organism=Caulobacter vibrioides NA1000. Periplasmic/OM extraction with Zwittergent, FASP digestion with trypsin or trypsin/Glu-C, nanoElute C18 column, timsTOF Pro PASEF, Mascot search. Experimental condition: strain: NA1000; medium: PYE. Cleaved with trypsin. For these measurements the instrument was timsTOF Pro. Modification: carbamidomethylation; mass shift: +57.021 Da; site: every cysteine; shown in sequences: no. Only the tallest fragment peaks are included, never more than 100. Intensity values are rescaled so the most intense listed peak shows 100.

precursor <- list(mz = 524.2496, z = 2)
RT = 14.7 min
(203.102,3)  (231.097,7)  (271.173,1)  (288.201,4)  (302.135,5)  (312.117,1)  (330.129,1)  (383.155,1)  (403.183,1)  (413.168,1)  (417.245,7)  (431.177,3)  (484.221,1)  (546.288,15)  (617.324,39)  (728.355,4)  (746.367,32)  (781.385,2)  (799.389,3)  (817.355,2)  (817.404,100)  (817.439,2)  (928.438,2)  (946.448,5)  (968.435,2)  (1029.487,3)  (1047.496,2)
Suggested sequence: TEAEAEELR
Conf.: secure, 99%
Elemental formula: C42H70N12O19
Mass error: -3.2 ppm
Share of listed intensity explained: 94%
Cleavages seen: 7 of 8
From protein: Sec-independent protein translocase protein TatA (tatA, B8GX57)
Species: Caulobacter vibrioides
Precursor neutral mass: 1046.485 Da
Stretches of unproven order: L8-R9
Peak annotations: 203.102 is a2, 231.097 is b2, 271.173 is y2-NH3, 288.201 is y2, 302.135 is b3, 312.117 is EAE-H2O internal, 330.129 is EAE internal, 403.183 is a4, 413.168 is b4-H2O, 417.245 is y3, 431.177 is b4, 546.288 is y4, 617.324 is y5, 728.355 is y6-H2O, 746.367 is y6, 799.389 is y7-H2O, 817.404 is y7, 928.438 is y8-H2O, 946.448 is y8, 1047.496 is precursor